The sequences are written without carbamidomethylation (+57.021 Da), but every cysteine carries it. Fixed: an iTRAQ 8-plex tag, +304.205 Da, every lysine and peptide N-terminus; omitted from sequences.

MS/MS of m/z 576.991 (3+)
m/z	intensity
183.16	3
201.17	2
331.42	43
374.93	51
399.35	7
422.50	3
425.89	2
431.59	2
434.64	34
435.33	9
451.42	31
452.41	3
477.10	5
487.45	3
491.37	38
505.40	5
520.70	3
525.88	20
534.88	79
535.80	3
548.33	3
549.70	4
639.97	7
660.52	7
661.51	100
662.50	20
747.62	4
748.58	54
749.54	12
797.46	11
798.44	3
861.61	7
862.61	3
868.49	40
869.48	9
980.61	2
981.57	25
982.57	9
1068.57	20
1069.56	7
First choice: ESM[Oxidation]EAISPLK
Confidence: very strong
Mods: oxidation on M3 | Calculated monoisotopic mass: 1727.9589 Da | Intensity explained: 90% | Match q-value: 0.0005 | Measured neutral mass: 1727.951 Da
Peaks accounted for:
661.51,y3
534.88,b7++
748.58,y4
374.93,y4++
331.42,y3++
868.49,b5
491.37,b6++
434.64,b5++
451.42,y1
981.57,b6
1068.57,b7
662.50,y3 isotope
525.88,b7-H2O++
749.54,y4 isotope
797.46,b4
982.57,b6 isotope
869.48,b5 isotope
1069.56,b7 isotope
861.61,y5
452.41,y1 isotope
798.44,b4 isotope
422.50,y5-H2O++
862.61,y5 isotope
431.59,y5++
425.89,b5-H2O++

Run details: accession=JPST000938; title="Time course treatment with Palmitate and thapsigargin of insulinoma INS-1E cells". The sample was taken from Rattus rattus. Recorded for this sample: material: INS-1E insulinoma cells; strain: INS-1E. Digestion protease: trypsin. Data were collected with CID fragmentation on LTQ Orbitrap Velos. Fragment m/z values are accurate only to about 0.5.